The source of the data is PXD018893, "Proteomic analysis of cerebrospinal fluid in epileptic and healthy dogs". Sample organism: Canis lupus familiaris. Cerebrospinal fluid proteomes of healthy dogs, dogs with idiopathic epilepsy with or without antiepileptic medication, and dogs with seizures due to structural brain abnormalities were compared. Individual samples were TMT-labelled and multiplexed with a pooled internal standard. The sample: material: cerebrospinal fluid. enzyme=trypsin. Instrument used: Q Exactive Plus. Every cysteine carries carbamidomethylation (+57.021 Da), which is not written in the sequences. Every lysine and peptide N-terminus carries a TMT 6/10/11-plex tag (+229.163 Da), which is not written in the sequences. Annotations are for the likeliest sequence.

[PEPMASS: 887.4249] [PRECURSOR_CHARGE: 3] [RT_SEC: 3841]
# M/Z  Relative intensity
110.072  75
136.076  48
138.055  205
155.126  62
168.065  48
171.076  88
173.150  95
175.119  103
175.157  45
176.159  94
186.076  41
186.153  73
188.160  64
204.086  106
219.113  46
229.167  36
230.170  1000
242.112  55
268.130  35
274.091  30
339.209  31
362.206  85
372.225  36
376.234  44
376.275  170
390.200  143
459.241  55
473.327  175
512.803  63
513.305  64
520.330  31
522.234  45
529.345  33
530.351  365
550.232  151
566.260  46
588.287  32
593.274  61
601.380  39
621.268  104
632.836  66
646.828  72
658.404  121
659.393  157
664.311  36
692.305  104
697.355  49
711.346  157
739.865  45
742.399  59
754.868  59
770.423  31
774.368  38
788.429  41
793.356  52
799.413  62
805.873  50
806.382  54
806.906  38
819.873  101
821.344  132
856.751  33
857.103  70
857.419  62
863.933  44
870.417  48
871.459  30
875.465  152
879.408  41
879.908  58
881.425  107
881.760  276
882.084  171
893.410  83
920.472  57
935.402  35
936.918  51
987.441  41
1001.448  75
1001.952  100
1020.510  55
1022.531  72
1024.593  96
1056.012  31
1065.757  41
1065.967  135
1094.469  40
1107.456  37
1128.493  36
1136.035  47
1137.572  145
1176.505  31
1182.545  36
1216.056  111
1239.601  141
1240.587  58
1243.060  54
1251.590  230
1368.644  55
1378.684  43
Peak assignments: 376.28 = y1; 473.33 = y2; 530.35 = y3; 659.39 = y4; 788.43 = y5; 875.47 = y6; 1022.53 = y7; 1182.55 = y8; 1239.60 = y9; 1368.64 = y10; 920.47 = y12^2; 1020.51 = y14^2; 1056.01 = y15^2; 1136.04 = y16^2; 390.20 = b1; 550.23 = b2; 621.27 = b3; 692.31 = b4; 821.34 = b5; 935.40 = b6; 646.83 = b7^2; 711.35 = b8^2; 739.87 = b9^2; 819.87 = b10^2; 893.41 = b11^2; 936.92 = b12^2; 1001.45 = b13^2; 1065.97 = b14^2; 1094.47 = b15^2; 770.42 = y5-H2O; 362.21 = a1; 522.23 = a2; 593.27 = a3; 664.31 = a4; 793.36 = a5; 881.43 = precursor-H2O^3; 881.76 = precursor-NH3^3; 230.17 = intact tag; 1001.95 = b13^2 iso1
Top hit: CCAAENKEGCFSEEGPK (high, 99%)
PTMs: only the fixed ones
Molecular formula: C102[13C]12H181N26[15N]3O37S3
Monoisotopic mass: 2659.2649 Da
Precursor mass error: -4.5 ppm
Protein's organism: Canis lupus